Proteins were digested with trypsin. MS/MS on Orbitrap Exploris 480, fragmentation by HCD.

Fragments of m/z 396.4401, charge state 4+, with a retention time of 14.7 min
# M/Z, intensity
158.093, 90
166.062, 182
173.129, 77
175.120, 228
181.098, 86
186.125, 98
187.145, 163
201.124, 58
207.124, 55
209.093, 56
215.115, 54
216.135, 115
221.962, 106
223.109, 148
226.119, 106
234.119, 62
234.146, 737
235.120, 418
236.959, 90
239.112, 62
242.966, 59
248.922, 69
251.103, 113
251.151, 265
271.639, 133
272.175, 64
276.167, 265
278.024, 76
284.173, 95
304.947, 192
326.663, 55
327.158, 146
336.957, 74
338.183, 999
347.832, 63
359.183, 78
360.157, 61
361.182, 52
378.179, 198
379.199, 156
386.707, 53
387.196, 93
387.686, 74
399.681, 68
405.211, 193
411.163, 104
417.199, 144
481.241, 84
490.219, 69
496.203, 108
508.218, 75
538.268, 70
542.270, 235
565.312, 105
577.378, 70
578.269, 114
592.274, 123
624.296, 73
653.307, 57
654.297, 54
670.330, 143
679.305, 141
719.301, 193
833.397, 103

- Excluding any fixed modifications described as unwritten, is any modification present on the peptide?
  No, nothing to report.

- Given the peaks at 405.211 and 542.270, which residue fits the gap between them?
  It works out to 137.059, which fits histidine (H) (residue mass 137.059).

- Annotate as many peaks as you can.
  {"y1-17": 158.093, "y1": 175.120, "a2": 207.124, "b2": 235.120, "y4^2": 271.639, "y2": 276.167, "y5-18^2": 326.663, "y5-17^2": 327.158, "b9^3": 347.832, "y8^3": 359.183, "y3-18": 387.196, "y3": 405.211, "int(HTGD)": 411.163, "y6^2": 417.199, "b5": 508.218, "y8^2": 538.268, "y4": 542.270, "y10^2": 624.296, "y5-17": 653.307, "b11^2": 654.297, "y5": 670.330, "y6": 833.397}

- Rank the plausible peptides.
  PHTGDNKYQHETR, firm, 99%

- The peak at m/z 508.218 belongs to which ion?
  Ion b5 is the peak at m/z 508.218: the first 5 residues (PHTGD), charge 1+.